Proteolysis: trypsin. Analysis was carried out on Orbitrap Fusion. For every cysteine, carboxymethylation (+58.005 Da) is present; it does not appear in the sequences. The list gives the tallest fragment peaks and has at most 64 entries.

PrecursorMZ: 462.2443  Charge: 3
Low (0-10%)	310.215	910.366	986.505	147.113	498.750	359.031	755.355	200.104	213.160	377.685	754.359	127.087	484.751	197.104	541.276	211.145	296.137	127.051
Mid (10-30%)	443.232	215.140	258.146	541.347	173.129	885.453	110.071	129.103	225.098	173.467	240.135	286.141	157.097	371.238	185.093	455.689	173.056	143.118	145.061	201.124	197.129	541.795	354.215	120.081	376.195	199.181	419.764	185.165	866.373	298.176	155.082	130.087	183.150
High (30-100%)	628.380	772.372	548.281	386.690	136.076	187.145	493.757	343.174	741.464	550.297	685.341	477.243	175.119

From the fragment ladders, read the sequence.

Taking the precursor at m/z 462.2443 with its charge of 3+, we get a neutral mass of 1383.711 Da.

y ions read from the C-terminal end; the starting point is water plus a proton (19.018):
y1 175.119: +156.101 = R
y3 376.195: +201.076 = a mass that would fit N + S
y4 477.243: +101.048 = T
y5 548.281: +71.038 = A
y6 685.341: +137.060 = H
y7 772.372: +87.031 = S
y8 885.453: +113.081 = L/I
y9 986.505: +101.052 = T
From the final y ion to the full peptide (MH+): 398.21 = a gap, not read here

b ladder, read from the N-terminal end, beginning with a proton (1.007):
b2 173.056: +172.049 = a mass that would fit D + G
b3 286.141: +113.085 = L/I

Across the two ladders, b 286.141 to the complement of y 986.505: 113.08 = L/I

Result: [172.049]LLTLSHAT[201.076]R, incomplete where a mass is shown. Each L may be isoleucine.

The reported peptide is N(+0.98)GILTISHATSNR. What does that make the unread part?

N(+0.98)G weighs 172.048, for the gap of 172.049.
SN weighs 201.075, for the gap of 201.076.
The whole peptide comes to 1383.711 Da, against 1383.711 measured.

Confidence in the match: very high, 98%
Marked peaks: {"Imm-H": 110.07, "a_2": 145.06, "b_2": 173.06, "int. IS-CO": 173.13, "y_1": 175.12, "int. LT-CO": 187.15, "int. SH-CO": 197.10, "int. LT-H2O": 197.13, "int. IS": 201.12, "int. LT": 215.14, "int. SH": 225.10, "a_3": 258.15, "b_3": 286.14, "int. SHA": 296.14, "y_6²⁺": 343.17, "y_3": 376.20, "y_7-H2O²⁺": 377.69, "y_7²⁺": 386.69, "y_8²⁺": 443.23, "y_4": 477.24, "y_9-H2O²⁺": 484.75, "y_9²⁺": 493.76, "y_5": 548.28, "y_10²⁺": 550.30, "y_6": 685.34, "y_7-H2O": 754.36, "y_7": 772.37, "y_8": 885.45, "y_9": 986.51}